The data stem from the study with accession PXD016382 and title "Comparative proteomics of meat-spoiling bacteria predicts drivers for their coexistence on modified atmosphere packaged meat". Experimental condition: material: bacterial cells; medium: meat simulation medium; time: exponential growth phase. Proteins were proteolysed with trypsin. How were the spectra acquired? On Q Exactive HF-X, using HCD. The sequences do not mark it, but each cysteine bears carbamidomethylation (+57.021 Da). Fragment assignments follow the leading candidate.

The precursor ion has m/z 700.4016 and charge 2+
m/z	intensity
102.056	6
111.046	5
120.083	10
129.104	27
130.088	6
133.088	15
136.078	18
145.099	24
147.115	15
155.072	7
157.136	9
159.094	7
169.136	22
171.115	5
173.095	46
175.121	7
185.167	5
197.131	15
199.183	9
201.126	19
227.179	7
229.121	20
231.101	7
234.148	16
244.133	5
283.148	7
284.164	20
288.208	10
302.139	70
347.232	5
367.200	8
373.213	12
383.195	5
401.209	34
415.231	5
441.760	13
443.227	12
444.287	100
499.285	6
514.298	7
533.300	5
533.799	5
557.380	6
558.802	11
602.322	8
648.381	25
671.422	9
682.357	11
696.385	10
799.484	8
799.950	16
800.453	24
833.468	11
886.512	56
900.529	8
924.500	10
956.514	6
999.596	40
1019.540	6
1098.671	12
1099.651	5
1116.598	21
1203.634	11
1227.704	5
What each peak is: {"102.056": "imm E", "129.104": "y1-H2O", "130.088": "y1-NH3", "145.099": "a2", "147.115": "y1", "173.095": "b2", "201.126": "internal IS", "229.121": "internal EV", "234.148": "y2", "302.139": "b3", "347.232": "y3", "373.213": "a4", "383.195": "b4-H2O", "401.209": "b4", "444.287": "y4", "514.298": "b5", "671.422": "y6", "799.484": "y7", "886.512": "y8", "956.514": "b9", "999.596": "y9", "1098.671": "y10", "1227.704": "y11"}
Peptide candidates:
- TAEVISQNIPLSK (firm)
Formula: C61H106N16O21; Error: +12.0 ppm; Cleavages seen: 10 of 12; Protein: Penicillin-binding transpeptidase domain-containing protein (RAK27_15890, A0AAW9JX02); Observed mass: 1398.789 Da; Stretches of unproven order: T1-A2, N8-I9